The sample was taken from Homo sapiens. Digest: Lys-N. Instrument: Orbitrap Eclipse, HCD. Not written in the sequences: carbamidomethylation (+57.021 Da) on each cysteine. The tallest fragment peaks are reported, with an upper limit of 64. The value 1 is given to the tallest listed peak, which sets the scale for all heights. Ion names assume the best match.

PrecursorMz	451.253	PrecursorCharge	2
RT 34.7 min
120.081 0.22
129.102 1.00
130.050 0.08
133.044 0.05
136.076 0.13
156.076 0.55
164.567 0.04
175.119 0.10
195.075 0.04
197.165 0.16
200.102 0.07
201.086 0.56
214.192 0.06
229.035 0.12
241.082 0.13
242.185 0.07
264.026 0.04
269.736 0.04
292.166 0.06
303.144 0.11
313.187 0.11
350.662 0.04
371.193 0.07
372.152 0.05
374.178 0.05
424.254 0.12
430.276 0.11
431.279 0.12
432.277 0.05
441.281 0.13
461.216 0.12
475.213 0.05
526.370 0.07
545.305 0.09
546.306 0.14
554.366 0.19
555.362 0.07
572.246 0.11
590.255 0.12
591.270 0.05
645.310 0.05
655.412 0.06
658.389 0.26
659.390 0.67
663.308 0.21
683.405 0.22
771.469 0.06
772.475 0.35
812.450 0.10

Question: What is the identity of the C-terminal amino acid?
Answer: Alanine, i.e. A.

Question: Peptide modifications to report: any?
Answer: No reportable modification.

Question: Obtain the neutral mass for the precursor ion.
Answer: Mass (neutral) 900.491 Da, computed as (m/z − 1.00728) × 2.

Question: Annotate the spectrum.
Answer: [(461.216, "y4"), (242.185, "b2"), (441.281, "b4"), (554.366, "b5"), (683.405, "b6"), (812.450, "b7"), (201.086, "y2-18"), (572.246, "y5-17"), (424.254, "b4-17"), (214.192, "a2"), (526.370, "a5"), (655.412, "a6"), (313.187, "internal-LAQ"), (371.193, "internal-QLE")]

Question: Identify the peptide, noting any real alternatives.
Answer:
  KLAQLEEA [confident]

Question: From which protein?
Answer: ATP synthase peripheral stalk subunit b, mitochondrial (ATP5PB, P24539), residues 131 to 138.

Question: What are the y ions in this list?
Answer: y4.

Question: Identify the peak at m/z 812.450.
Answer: The peak at m/z 812.450 is the ion b7, which here means the first 7 residues (KLAQLEE), charge 1+.